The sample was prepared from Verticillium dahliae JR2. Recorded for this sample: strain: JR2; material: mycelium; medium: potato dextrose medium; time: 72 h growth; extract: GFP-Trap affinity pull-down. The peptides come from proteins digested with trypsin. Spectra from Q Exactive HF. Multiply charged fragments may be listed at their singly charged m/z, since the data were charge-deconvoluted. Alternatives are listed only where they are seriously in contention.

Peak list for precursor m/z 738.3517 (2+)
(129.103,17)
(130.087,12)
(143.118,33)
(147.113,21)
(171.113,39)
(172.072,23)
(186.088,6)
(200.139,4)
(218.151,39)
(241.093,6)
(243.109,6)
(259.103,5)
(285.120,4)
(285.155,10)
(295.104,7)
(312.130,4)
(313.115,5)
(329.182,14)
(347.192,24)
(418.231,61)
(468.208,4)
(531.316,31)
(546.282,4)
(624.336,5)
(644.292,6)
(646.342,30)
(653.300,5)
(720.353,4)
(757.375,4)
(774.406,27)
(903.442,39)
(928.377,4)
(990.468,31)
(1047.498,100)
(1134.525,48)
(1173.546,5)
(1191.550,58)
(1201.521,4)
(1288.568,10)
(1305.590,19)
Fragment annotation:
mz,ion
129.103,y1-18
130.087,y1-17
143.118,a2
147.113,y1
171.113,b2
172.072,NG internal
186.088,AN internal
200.139,y2-18
218.151,y2
241.093,NGS-18 internal
243.109,ANG internal
259.103,NGS internal
285.155,b3
329.182,y3-18
347.192,y3
418.231,y4
531.316,y5
644.292,y13-18^2
646.342,y6
653.300,y13^2
757.375,y7-17
774.406,y7
903.442,y8
990.468,y9
1047.498,y10
1134.525,y11
1173.546,y12-18
1191.550,y12
1288.568,y13-17
1305.590,y13
Proposed peptide: VANGSGSEQDIAEAK - 0.99
Chemical formula: C59H98N18O26 | Error: -0.8 ppm | Matched intensity: 94% | Bond coverage: 13 of 14 | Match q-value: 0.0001 | Protein match: ATP synthase subunit delta, mitochondrial (BJF96_g3344, A0A2J8C9C5) | Position in protein: 137-151 | Taxon: Verticillium dahliae | Measured neutral mass: 1474.689 Da | Order not fixed by the main ion series: V1-A2